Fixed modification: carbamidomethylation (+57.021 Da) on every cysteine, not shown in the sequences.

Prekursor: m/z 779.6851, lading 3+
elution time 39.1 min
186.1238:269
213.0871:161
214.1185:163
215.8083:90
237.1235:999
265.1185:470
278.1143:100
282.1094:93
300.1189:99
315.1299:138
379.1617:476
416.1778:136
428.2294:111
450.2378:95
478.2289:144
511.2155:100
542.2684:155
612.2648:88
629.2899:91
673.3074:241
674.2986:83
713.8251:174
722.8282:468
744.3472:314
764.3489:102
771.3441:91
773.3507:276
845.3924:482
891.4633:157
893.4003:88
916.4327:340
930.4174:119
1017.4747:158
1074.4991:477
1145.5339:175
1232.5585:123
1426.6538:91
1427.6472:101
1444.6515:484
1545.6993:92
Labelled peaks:
* 186.1238 = internal NV-CO
* 213.0871 = internal PD
* 214.1185 = internal NV
* 237.1235 = a2+
* 265.1185 = b2+
* 278.1143 = internal YN
* 282.1094 = internal PDS-H2O
* 300.1189 = internal PDS
* 315.1299 = internal N[Deamidated]AQ
* 379.1617 = b3+
* 416.1778 = internal N[Deamidated]AQT
* 428.2294 = y4+
* 450.2378 = a4+
* 478.2289 = b4+
* 542.2684 = y5+
* 673.3074 = y6+
* 674.2986 = y14++
* 713.8251 = y15-H2O++
* 722.8282 = y15++
* 744.3472 = y7+
* 764.3489 = y16-H2O++
* 773.3507 = y16++
* 845.3924 = y8+
* 893.4003 = b8+
* 916.4327 = y9+
* 930.4174 = y19++
* 1017.4747 = y10+
* 1074.4991 = y11+
* 1145.5339 = y12+
* 1232.5585 = y13+
* 1426.6538 = y15-H2O+
* 1427.6472 = y15-H2O+ M+1
* 1444.6515 = y15+
* 1545.6993 = y16+
Likeliest peptide: TYNVN[Deamidated]AQTPDSAGTATAMNSGHK
Reliability: 0.70
Other contenders: TYNVNAQ[Deamidated]TPDSAGTATAMNSGHK (0.30)
From protein: alkaline phosphatase (Esi_0002_0097, D7FQ12) | Location: 95-117

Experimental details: Organism of origin: Ectocarpus siliculosus. Sample details: strain: Ec32; material: histones from isolated nuclei; extract: acid-extracted histones, SDS-PAGE gel band, protease digest. enzyme=trypsin. Spectra were acquired by HCD fragmentation; the instrument was Q Exactive HF-X.